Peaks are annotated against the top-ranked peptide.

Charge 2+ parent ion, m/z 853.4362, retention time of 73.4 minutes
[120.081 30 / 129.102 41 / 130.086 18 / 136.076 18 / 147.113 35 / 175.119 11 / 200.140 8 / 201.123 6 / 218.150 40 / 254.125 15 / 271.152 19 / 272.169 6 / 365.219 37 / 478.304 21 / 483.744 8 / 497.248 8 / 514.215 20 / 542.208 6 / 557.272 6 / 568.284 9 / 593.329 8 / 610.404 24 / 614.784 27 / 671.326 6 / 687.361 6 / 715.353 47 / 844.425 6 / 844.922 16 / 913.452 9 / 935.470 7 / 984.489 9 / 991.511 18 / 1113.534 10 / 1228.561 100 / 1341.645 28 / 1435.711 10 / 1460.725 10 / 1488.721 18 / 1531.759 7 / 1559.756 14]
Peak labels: {"y1": 147.113, "y2": 218.150, "y3": 365.219, "y4": 478.304, "y5": 593.329, "y9": 991.511, "y13": 1435.711, "b2": 271.152, "b4": 497.248, "b5": 568.284, "b6": 715.353, "b8": 913.452, "b9": 984.489, "b10": 1113.534, "b10^2": 557.272, "b11": 1228.561, "b11^2": 614.784, "b12": 1341.645, "b12^2": 671.326, "b13": 1488.721, "b14": 1559.756, "y1-18": 129.102, "y1-17": 130.086, "y2-18": 200.140, "y2-17": 201.123, "b2-17": 254.125, "b9-18^2": 483.744, "a6": 687.361, "a13": 1460.725, "a14": 1531.759, "p-18^2": 844.425, "p-17^2": 844.922, "int. PTAED": 514.215, "Imm-F": 120.081}
Ranking:
- NRPEAFPTAEDIFAK (prob. 0.99)
Modified residues: none
Chemical formula: C77H116N20O24
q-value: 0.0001
Protein's organism: Homo sapiens
Neutral mass: 1704.858 Da
Stretches of unproven order: N1-R2, P3-E4, P7-T8

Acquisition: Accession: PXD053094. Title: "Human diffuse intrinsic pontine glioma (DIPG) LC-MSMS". The material is from Homo sapiens. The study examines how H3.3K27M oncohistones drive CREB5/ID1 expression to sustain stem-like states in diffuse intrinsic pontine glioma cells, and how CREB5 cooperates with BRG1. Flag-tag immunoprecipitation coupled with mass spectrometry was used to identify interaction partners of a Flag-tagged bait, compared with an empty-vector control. Conditions of this sample: material: anti-Flag immunoprecipitate from whole-cell lysate; extract: Flag affinity pull-down, SDS-PAGE gel bands. Proteolysis was carried out with trypsin. Instrument used: Q Exactive HF. Fragmentation used: HCD.